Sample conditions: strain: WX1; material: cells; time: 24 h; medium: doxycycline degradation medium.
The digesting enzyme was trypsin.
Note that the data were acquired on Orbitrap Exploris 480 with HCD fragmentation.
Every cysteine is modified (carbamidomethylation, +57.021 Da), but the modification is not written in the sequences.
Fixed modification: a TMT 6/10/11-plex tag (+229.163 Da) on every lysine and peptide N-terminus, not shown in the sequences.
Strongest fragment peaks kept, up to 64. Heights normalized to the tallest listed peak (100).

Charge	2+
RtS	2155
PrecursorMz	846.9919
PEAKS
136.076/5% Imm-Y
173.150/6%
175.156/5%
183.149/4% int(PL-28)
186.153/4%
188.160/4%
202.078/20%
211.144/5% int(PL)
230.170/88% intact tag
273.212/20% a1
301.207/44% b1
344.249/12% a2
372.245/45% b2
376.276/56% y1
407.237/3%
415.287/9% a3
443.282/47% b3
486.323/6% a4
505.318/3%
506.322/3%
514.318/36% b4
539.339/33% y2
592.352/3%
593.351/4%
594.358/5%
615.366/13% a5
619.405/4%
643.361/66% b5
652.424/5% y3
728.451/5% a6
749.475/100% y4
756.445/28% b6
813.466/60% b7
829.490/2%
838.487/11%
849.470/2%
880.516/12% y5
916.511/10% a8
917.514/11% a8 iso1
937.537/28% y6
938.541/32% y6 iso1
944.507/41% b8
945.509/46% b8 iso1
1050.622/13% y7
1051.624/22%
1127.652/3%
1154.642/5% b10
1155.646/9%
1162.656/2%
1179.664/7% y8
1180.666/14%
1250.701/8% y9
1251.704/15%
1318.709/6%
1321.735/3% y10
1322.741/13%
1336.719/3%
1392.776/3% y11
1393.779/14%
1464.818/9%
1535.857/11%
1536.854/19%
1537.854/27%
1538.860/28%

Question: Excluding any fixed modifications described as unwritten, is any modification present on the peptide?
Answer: No, nothing to report.

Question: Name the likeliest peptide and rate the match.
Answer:
- AAAAELGMPLYK | 0.99

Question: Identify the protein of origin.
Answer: Enolase (eno, A0AAD0YXQ1, Chryseobacterium indologenes), residues 120 to 131.

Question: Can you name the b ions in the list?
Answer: b1, b2, b3, b4, b5, b6, b7, b8 and b10.